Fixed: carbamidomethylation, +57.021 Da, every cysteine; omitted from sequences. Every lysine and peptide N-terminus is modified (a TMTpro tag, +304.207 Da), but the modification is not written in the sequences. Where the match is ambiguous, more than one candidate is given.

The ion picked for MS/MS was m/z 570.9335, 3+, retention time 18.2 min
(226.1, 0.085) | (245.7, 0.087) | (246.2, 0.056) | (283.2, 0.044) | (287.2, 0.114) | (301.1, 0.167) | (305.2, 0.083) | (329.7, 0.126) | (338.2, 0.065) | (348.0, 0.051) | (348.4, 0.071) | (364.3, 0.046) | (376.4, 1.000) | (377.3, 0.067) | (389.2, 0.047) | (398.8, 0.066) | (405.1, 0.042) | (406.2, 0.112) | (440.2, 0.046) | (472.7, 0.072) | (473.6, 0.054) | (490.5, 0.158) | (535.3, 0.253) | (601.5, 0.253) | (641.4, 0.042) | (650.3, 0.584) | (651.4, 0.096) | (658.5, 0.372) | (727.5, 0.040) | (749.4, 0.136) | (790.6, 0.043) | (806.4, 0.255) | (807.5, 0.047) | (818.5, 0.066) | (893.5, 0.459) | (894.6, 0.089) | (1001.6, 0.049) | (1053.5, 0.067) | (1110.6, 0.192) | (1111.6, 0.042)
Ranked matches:
1. APQGCSGVDECAR (prob. 0.99)
Calculated mass: 1709.7786 Da
Error: +0.0 ppm
Share of listed intensity explained: 78%
Bond coverage: 10 of 12
Neutral mass: 1709.779 Da
Order taken from the database: P2-Q3, A12-R13
Fragment assignments:
y2	246.2
y3	406.2
y4	535.3
y5	650.3
y6	749.4
y7	806.4
y8	893.5
y9	1053.5
y10	1110.6
b1	376.4
b3	601.5
b4	658.5
b4(2+)	329.7
b5	818.5
y3-17	389.2
b4-17	641.4
a1	348.4
a5	790.6
b1 13C	377.3
y5 13C	651.4
y7 13C	807.5
y8 13C	894.6
y10 13C	1111.6

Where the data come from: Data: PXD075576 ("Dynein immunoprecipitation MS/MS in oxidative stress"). The sample was prepared from Homo sapiens. Digestion was done with trypsin. MS/MS on Orbitrap Eclipse, fragmentation by HCD. MS2 resolution: low (0.5 m/z tolerance).